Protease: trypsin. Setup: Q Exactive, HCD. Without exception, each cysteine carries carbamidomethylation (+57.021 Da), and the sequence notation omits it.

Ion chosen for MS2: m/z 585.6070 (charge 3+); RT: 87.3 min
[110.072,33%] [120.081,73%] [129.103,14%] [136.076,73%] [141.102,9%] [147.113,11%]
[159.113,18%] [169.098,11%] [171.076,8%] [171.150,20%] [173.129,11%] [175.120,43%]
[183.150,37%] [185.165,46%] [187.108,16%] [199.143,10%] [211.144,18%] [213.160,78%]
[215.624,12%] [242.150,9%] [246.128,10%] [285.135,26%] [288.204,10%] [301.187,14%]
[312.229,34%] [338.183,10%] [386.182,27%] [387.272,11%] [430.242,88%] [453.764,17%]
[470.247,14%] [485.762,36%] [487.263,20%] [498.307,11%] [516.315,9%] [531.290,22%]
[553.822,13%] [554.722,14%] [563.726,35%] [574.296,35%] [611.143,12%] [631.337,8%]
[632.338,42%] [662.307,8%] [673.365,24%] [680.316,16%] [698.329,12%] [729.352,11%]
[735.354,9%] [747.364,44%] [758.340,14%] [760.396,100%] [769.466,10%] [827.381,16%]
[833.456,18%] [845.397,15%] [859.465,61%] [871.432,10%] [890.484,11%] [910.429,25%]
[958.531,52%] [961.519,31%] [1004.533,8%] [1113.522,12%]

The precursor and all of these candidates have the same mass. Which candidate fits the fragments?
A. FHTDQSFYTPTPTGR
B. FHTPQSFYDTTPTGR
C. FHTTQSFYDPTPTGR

FHTPQSFYDTTPTGR, option B. Looking at matched b and y ions, we get 6 for A, 11 for B and 6 for C.

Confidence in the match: 0.99
Peaks accounted for: 110.07 [imm. H]; 120.08 [imm. F]; 136.08 [imm. Y]; 175.12 [y1]; 215.62 [y4²⁺]; 285.14 [b2]; 386.18 [b3]; 430.24 [y4]; 531.29 [y5]; 632.34 [y6]; 680.32 [b6-H2O]; 698.33 [b6]; 729.35 [y7-H2O]; 747.36 [y7]; 827.38 [b7-H2O]; 845.40 [b7]; 910.43 [y8]